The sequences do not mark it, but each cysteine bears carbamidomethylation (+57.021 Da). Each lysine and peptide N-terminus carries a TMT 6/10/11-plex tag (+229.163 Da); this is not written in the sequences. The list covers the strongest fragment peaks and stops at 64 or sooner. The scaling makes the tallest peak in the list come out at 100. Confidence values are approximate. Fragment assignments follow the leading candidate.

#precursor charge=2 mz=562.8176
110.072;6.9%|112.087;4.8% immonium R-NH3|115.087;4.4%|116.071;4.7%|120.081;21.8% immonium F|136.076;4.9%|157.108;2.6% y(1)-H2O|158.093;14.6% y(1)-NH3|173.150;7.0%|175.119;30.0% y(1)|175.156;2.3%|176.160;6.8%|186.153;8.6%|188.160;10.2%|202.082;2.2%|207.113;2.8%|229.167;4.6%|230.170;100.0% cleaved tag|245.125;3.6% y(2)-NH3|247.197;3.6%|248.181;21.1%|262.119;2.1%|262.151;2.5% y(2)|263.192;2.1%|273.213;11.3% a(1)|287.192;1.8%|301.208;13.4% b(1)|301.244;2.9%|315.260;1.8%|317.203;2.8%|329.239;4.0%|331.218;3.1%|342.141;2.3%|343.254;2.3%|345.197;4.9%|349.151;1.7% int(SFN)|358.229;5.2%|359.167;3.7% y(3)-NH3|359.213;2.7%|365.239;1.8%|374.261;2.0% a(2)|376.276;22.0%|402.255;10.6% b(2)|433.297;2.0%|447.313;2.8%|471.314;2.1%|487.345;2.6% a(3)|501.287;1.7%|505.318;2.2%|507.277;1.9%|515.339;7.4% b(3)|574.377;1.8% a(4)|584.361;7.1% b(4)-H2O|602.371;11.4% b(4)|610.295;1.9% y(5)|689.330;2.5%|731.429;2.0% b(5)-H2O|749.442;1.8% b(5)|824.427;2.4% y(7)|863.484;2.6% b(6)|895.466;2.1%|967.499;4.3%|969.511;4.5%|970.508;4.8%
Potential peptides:
1) ATLSFNSR (firm, 99%)
Mods: only the fixed ones; Chemical formula: C46[13C]4H82N13[15N]O15; Precursor error: +1.6 ppm

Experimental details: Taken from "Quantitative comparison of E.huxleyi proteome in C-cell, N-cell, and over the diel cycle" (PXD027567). The sample was prepared from Emiliania huxleyi. Digestion enzyme: trypsin. Instrument and fragmentation method: Q Exactive HF, HCD.